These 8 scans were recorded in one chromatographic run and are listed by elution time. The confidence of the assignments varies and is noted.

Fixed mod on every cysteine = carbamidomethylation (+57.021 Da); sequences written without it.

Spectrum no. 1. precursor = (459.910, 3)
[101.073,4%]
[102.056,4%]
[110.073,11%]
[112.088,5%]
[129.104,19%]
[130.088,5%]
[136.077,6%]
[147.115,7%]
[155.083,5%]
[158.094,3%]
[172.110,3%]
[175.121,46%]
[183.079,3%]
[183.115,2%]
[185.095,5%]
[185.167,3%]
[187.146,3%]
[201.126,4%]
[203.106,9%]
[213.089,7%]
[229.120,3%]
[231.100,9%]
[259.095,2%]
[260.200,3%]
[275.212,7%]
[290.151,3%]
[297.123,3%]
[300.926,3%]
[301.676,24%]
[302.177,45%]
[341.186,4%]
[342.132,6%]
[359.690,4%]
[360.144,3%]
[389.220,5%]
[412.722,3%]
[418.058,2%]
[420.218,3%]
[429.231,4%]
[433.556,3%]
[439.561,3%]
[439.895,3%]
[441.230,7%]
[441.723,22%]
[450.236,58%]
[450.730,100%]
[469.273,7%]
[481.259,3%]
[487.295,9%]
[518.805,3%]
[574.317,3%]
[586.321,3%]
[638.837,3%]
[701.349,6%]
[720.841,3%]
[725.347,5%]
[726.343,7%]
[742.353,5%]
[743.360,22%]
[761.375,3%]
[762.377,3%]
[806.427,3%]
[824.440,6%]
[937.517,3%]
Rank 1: no reliable match

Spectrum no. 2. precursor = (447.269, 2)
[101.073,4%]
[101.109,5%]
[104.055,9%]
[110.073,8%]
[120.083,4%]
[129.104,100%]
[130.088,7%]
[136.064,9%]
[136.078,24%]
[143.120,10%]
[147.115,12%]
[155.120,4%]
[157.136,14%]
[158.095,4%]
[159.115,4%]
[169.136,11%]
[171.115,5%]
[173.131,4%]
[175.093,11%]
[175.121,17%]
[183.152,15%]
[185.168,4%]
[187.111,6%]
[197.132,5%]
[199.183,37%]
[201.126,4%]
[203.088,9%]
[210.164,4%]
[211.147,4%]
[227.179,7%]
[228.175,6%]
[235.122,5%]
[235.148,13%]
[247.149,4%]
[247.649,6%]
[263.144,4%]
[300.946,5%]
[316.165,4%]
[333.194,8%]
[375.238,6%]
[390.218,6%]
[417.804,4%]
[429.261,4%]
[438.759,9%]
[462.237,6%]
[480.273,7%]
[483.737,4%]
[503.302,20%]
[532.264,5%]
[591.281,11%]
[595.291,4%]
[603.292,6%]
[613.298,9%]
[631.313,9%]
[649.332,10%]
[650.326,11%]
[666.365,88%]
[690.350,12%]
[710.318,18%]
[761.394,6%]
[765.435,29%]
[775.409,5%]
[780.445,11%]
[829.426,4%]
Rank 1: KVYGITGR
Confidence: very likely, 95%
Intensity explained: 32%
Fragment assignments: 101.109 = a1 | 136.078 = imm. Y | 158.095 = y1-NH3 | 175.121 = y1 | 210.164 = b2-H2O | 211.147 = b2-NH3 | 228.175 = b2 | 316.165 = y3-NH3 | 333.194 = y3 | 438.759 = p-NH3^2+ | 503.302 = y5 | 649.332 = y6-NH3 | 666.365 = y6 | 765.435 = y7

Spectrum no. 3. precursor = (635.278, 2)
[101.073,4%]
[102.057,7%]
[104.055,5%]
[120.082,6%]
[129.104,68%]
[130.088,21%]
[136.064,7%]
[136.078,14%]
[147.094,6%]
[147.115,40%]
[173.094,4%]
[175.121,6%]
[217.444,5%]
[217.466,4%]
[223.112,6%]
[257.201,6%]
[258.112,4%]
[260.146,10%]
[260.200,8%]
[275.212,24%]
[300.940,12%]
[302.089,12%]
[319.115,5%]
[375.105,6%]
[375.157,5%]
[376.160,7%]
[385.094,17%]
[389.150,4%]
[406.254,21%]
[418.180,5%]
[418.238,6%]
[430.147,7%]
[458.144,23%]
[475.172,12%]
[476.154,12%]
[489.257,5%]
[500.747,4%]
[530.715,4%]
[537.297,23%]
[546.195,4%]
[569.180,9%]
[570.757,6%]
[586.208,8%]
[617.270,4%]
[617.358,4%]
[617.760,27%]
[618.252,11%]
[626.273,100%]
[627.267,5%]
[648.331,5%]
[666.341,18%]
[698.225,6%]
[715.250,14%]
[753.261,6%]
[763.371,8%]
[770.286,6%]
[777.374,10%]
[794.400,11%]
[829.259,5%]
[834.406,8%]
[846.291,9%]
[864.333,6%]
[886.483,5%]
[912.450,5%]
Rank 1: unidentified

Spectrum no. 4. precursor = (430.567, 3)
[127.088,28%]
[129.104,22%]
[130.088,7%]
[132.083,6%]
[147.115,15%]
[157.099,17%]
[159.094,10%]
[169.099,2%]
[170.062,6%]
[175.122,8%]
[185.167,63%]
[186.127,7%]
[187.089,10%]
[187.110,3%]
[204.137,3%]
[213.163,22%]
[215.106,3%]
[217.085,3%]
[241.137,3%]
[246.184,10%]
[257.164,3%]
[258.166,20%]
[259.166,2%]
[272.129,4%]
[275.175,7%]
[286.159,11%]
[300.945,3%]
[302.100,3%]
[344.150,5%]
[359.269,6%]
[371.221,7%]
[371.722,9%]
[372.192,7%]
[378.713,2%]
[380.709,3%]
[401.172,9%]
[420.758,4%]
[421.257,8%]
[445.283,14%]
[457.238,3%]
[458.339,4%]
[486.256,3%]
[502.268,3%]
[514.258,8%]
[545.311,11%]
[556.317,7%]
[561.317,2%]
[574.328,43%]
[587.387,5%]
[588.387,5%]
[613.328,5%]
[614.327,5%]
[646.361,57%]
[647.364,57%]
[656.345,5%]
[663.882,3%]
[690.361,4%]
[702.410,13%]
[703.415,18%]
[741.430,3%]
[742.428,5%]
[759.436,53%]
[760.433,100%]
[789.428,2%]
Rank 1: not identified

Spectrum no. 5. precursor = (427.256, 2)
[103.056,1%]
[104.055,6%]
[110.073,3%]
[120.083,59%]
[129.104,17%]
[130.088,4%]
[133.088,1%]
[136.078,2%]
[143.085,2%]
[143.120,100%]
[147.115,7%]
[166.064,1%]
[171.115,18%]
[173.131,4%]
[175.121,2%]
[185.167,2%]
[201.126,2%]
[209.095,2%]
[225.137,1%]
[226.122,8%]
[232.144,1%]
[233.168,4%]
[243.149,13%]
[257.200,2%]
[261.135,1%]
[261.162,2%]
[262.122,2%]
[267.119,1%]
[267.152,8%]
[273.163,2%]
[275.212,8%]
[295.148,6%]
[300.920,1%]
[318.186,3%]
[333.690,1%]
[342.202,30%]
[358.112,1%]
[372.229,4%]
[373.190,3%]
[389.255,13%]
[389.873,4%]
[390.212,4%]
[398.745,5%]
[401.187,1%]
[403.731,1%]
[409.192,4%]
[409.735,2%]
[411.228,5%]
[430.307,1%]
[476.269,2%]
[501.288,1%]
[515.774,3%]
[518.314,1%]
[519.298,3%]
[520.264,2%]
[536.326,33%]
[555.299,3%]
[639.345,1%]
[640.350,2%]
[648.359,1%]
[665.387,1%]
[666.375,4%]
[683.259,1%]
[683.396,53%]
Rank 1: GLFFNKK
Confidence: very likely, 95%
Intensity explained: 83%
Fragment assignments: 120.083 = imm. F | 129.104 = y1-H2O | 130.088 = y1-NH3 | 143.120 = a2 | 147.115 = y1 | 171.115 = b2 | 233.168 = LF-CO internal | 243.149 = NK internal | 257.200 = y2-H2O | 261.162 = LF internal | 262.122 = FN internal | 267.152 = FF-CO internal | 275.212 = y2 | 295.148 = FF internal | 318.186 = b3 | 333.690 = y5-NH3^2+ | 342.202 = y5^2+ | 372.229 = y3-NH3 | 389.255 = y3 | 398.745 = y6^2+ | 409.192 = FFN internal | 518.314 = y4-H2O | 519.298 = y4-NH3 | 536.326 = y4 | 666.375 = y5-NH3 | 683.396 = y5

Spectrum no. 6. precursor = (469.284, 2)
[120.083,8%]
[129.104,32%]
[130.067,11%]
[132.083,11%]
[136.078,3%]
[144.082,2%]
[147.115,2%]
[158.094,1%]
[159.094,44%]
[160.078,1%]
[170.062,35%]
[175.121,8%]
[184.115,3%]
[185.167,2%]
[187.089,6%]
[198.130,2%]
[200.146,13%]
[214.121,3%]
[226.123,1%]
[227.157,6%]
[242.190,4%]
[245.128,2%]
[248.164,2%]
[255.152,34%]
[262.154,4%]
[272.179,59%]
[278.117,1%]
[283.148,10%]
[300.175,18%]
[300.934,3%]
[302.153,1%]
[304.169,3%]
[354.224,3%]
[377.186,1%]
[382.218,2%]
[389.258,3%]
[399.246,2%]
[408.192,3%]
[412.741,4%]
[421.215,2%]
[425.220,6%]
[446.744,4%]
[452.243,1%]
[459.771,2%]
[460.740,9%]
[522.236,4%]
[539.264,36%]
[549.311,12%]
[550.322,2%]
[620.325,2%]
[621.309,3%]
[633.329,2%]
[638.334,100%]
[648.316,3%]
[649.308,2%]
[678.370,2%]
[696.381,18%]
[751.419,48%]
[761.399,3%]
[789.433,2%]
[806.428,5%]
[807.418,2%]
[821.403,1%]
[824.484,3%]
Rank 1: IKFPGFTK
Confidence: very likely, 90%
Intensity explained: 14%
Fragment assignments: 120.083 = imm. F | 129.104 = y1-H2O | 147.115 = y1 | 242.190 = b2 | 248.164 = y2 | 389.258 = b3 | 412.741 = y7^2+ | 549.311 = y5 | 678.370 = y6-H2O | 696.381 = y6 | 824.484 = y7
Likely also present: WLVNYSR, 2+, precursor 469.25. Ions: 175.121 = y1 | 262.154 = y2 | 300.175 = b2 | 399.246 = b3 | 425.220 = y3 | 539.264 = y4 | 638.334 = y5 | 751.419 = y6

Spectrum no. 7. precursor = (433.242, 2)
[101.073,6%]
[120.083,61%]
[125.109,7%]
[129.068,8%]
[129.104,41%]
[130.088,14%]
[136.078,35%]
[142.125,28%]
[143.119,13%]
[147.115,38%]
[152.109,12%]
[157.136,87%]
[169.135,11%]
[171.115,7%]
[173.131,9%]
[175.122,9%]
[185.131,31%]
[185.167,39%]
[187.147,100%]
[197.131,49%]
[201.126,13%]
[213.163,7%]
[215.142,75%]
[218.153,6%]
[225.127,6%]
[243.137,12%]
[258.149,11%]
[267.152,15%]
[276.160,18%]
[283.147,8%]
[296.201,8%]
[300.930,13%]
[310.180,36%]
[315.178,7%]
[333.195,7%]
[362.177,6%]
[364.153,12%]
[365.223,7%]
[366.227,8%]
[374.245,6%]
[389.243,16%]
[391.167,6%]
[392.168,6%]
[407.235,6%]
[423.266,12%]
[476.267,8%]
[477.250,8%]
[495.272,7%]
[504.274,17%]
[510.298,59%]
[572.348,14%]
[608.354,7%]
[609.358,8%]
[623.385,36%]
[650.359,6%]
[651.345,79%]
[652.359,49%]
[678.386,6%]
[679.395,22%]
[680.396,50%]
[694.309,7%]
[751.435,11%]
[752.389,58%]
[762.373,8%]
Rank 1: LTFDIEK
Confidence: near certain, 99%
Intensity explained: 42%
Fragment assignments: 120.083 = imm. F | 129.104 = y1-H2O | 130.088 = y1-NH3 | 147.115 = y1 | 187.147 = a2 | 197.131 = b2-H2O | 215.142 = b2 | 258.149 = y2-H2O | 276.160 = y2 | 364.153 = TFD internal | 389.243 = y3 | 504.274 = y4 | 651.345 = y5 | 752.389 = y6

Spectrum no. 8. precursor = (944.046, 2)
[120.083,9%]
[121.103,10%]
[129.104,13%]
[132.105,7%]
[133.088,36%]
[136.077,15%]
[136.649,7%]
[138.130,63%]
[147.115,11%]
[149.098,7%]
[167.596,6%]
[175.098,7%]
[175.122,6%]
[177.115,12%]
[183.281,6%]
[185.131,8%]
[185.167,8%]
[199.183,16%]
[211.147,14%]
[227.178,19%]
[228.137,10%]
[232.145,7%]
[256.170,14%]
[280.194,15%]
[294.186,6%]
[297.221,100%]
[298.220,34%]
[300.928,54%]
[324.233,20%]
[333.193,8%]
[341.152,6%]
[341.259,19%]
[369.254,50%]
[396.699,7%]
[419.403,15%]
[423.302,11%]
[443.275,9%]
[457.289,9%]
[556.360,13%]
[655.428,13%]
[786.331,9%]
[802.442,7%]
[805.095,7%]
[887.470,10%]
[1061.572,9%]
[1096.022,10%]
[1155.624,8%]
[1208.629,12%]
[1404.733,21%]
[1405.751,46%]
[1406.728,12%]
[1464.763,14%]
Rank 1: unknown

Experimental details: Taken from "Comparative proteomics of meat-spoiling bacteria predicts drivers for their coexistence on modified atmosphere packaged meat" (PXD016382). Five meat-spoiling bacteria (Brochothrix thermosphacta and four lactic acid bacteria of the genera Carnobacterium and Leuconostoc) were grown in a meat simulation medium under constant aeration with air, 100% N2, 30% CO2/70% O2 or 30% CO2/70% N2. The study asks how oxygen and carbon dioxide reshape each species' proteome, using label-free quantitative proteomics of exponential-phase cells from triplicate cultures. Sample conditions: material: bacterial cells; medium: meat simulation medium; time: exponential growth phase. The digest was prepared with trypsin. The spectra come from Q Exactive HF-X, and fragmentation was by HCD.